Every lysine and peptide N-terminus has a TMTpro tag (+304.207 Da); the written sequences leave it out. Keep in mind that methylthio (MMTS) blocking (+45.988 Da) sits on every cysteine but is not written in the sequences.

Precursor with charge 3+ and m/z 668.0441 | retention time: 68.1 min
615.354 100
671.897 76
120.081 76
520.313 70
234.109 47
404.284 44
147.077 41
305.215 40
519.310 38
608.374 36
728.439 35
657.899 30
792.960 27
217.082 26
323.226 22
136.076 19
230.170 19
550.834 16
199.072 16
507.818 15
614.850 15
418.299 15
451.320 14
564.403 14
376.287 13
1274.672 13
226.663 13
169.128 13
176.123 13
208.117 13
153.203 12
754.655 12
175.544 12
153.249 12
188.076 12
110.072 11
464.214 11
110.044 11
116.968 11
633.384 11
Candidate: KFESEILEAISQ
Confidence: high, 99%
Modified residues: only the fixed ones | Mass error: -8.7 ppm | Intensity explained: 46% | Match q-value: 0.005 | Species: Homo sapiens | Stretches of unproven order: K1-S4, A9-I10
Fragment assignments:
120.081  imm F
147.077  y1
217.082  y2-17
234.109  y2
305.215  intact tag
550.834  b4^2+
615.354  b5^2+
671.897  b6^2+
728.439  b7^2+
792.960  b8^2+

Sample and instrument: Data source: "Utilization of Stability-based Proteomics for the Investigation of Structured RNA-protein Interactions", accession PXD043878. The analysed material came from Homo sapiens. Peptides were generated by digestion with trypsin. Instrument = Orbitrap Exploris 480; fragmentation = HCD.